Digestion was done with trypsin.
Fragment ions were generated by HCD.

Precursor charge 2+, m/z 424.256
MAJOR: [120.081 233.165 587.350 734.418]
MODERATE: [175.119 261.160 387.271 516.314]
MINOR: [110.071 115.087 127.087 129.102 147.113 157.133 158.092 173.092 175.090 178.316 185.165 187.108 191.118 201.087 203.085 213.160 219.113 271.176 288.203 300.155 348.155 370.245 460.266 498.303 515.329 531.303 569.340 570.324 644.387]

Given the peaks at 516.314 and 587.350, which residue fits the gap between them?
The residue matching the gap of 71.036 is alanine (A), residue mass 71.037.

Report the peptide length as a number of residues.
A total of 7 residues.

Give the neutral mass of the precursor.
846.497 Da. Working: subtract the proton mass 1.00728 from the m/z, then multiply by 2.

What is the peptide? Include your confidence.
LFAEVLR, high, 99%

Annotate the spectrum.
175.119 [y1], 288.203 [y2], 387.271 [y3], 516.314 [y4], 587.350 [y5], 734.418 [y6], 261.160 [b2], 158.092 [y1-NH3], 271.176 [y2-NH3], 370.245 [y3-NH3], 498.303 [y4-H2O], 569.340 [y5-H2O], 570.324 [y5-NH3], 233.165 [a2], 173.092 [internal AE-CO], 185.165 [internal VL-CO], 191.118 [internal FA-CO], 201.087 [internal AE], 213.160 [internal VL], 219.113 [internal FA], 300.155 [internal AEV], 348.155 [internal FAE], 120.081 [imm. F]

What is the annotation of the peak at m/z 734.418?
m/z: 734.418 | Ion: y6 | Description: the last 6 residues (FAEVLR), charge 1+

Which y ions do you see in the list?
y1, y2, y3, y4, y5 and y6.

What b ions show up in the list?
b2.